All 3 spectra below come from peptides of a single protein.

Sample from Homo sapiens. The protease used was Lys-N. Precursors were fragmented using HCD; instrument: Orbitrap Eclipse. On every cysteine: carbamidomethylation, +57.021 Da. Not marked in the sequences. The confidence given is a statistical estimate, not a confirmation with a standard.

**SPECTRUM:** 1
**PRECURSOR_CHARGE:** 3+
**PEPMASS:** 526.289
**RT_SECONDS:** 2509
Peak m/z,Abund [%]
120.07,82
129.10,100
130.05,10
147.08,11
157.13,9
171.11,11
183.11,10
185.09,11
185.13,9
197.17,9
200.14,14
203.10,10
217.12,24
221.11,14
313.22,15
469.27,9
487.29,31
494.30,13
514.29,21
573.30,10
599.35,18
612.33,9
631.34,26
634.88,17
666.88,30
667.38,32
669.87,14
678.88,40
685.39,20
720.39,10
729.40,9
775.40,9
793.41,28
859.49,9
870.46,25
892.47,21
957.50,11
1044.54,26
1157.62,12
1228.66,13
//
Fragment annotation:
y1 +T: 120.07
y2 +T: 221.11
y7: 793.41
y8 +V: 892.47
b2 +KA: 200.14
b3 +I: 313.22
b5 +SS: 487.29
b7 +PT: 685.39
b13^2: 678.88
b14^2 +T: 729.40
y2-18: 203.10
y7-18: 775.40
b2-17: 183.11
b5-18: 469.27
b7-18: 667.38
b13-18^2: 669.87
b14-18^2: 720.39
AI-28 internal: 157.13
SP internal: 185.09
AI internal: 185.13
First choice: KAISSPTVSRLTDTT (confidence 99%)

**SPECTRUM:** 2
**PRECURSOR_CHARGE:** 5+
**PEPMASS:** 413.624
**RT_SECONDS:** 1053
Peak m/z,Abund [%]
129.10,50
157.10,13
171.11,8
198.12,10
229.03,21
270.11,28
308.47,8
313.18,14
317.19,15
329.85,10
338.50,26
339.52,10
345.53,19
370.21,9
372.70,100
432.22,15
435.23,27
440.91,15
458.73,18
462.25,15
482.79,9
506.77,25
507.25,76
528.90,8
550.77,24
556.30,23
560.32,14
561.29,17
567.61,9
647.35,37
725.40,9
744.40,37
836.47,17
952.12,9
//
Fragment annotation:
y3 +RAA: 317.19
y4 +D: 432.22
y5 +K: 560.32
y6 +S: 647.35
y7 +P: 744.40
y7^2: 372.70
y9^2 +GD: 458.73
y10^2 +P: 507.25
y10^3: 338.50
y11^2 +S: 550.77
b7^2: 370.21
b8 +P: 836.47
b9^2 +K: 482.79
b13^3: 440.91
b6-17^2: 313.18
PGD internal: 270.11
First choice: KAANRTPPKSPGDPSKDRAA (confidence 99%)

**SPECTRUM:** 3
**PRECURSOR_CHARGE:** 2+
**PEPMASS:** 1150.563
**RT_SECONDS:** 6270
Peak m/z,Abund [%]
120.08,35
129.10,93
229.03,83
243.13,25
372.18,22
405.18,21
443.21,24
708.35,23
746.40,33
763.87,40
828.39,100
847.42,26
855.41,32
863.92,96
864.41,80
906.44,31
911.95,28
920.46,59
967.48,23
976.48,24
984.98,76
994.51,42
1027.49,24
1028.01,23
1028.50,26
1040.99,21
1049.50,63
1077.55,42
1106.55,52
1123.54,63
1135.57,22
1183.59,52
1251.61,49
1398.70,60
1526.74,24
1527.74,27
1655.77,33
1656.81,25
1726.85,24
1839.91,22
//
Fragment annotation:
y9: 1049.50
b6: 746.40
b8 +TF: 994.51
b9 +E: 1123.54
b10 +Q: 1251.61
b11 +F: 1398.70
b12 +Q: 1526.74
b12^2: 763.87
b13 +E: 1655.77
b13^2: 828.39
b14 +A: 1726.85
b14^2: 863.92
b15 +L: 1839.91
b15^2: 920.46
b16^2 +E: 984.98
y4-18: 443.21
b9-17: 1106.55
b14-17^2: 855.41
b15-17^2: 911.95
b16-17^2: 976.48
b17-17^2: 1040.99
LE internal: 243.13
LEE internal: 372.18
FEQ internal: 405.18
imm F: 120.08
b12 M+1: 1527.74
First choice: KSCRTITFEQFQEALEELA (confidence 99%)

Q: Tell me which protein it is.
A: Tubulin polymerization-promoting protein (TPPP, O94811).

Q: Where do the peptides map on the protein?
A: KAANRTPPKSPGDPSKDRAA (9-28), KSCRTITFEQFQEALEELA (106-124), KAISSPTVSRLTDTT (156-170).

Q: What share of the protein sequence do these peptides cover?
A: 25% coverage, from 54 of 219 residues.